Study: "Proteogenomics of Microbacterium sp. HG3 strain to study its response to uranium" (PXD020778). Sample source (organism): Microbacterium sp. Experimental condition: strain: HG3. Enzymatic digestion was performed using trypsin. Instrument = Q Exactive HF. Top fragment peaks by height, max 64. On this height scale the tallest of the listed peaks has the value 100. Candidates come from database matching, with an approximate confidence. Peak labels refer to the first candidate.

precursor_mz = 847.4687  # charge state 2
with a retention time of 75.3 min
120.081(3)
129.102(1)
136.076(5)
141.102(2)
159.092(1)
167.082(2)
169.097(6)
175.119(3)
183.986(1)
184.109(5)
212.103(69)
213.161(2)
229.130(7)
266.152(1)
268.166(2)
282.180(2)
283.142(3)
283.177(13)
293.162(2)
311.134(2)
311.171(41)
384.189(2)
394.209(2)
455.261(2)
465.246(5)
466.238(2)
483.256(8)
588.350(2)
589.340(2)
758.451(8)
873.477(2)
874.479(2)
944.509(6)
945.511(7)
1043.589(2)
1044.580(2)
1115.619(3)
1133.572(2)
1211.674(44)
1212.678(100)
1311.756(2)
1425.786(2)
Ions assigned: 175.119 y1, 268.166 int(VPA), 283.142 int(APN), 311.171 int(PNV), 384.189 b4, 455.261 a5, 465.246 b5-H2O, 483.256 b5, 588.350 y5, 758.451 y7, 873.477 y8, 944.509 y9, 945.511 y9 13C, 1043.589 y10, 1211.674 y12
Suggested sequence: TAPNVPAVADAVTALQR (very strong, 99%)
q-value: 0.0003; Observed mass: 1692.923 Da; Order not fixed by the main ion series: T1-N4, P6-A7, A11-V12, T13-Q16